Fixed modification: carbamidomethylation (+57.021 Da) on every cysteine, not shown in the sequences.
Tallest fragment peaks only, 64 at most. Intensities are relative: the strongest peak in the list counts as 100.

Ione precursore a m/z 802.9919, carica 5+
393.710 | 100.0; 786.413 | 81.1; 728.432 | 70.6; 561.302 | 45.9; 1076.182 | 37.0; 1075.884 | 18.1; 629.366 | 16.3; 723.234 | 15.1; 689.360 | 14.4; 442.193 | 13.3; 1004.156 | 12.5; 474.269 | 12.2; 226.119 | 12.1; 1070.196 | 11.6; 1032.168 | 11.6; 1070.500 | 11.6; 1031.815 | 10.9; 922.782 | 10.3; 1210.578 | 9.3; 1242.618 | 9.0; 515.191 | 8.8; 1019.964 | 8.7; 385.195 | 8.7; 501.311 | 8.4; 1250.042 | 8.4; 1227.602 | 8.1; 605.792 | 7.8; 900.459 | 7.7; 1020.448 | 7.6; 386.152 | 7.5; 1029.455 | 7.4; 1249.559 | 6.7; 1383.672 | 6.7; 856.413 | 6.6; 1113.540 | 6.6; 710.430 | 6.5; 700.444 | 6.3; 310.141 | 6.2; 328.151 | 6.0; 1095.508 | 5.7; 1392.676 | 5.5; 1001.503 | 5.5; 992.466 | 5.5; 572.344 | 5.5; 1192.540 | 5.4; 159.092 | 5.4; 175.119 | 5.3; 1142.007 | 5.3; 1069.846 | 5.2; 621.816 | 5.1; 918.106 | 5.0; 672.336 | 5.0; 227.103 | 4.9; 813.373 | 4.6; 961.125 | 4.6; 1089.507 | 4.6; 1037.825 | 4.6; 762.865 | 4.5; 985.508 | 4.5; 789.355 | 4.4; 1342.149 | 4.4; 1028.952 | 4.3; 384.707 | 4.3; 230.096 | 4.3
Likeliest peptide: KATTVAGVPCQEWAAQEPHHHSIFTPETNPQSGLER (confidence 0.90)
Theoretical neutral mass: 4009.9129 Da
Error: +2.5 ppm
Explained intensity: 69%
Cleavages seen: 16 of 35
Labelled peaks: 175.12 is y1; 474.27 is y4; 561.30 is y5; 689.36 is y6; 786.41 is y7; 393.71 is y7^2+; 900.46 is y8; 1001.50 is y9; 1227.60 is y11; 501.31 is b5; 572.34 is b6; 629.37 is b7; 728.43 is b8; 985.51 is b10; 1242.62 is b12; 621.82 is b12^2+; 1342.15 is b24^2+; 1392.68 is b25^2+; 961.13 is b26^3+; 1004.16 is b27^3+; 1037.83 is b28^3+; 672.34 is y6-NH3; 384.71 is y7-H2O^2+; 385.20 is y7-NH3^2+; 1210.58 is y11-NH3; 605.79 is y11-NH3^2+; 710.43 is b8-H2O; 1383.67 is b25-H2O^2+; 226.12 is int. PQ; 227.10 is int. EP; 310.14 is int. TPE-H2O; 328.15 is int. TPE; 386.15 is int. PCQ; 442.19 is int. PETN; 515.19 is int. PCQE; 159.09 is immonium W

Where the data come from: Protease: trypsin. MS/MS on Orbitrap Fusion Lumos, fragmentation by HCD.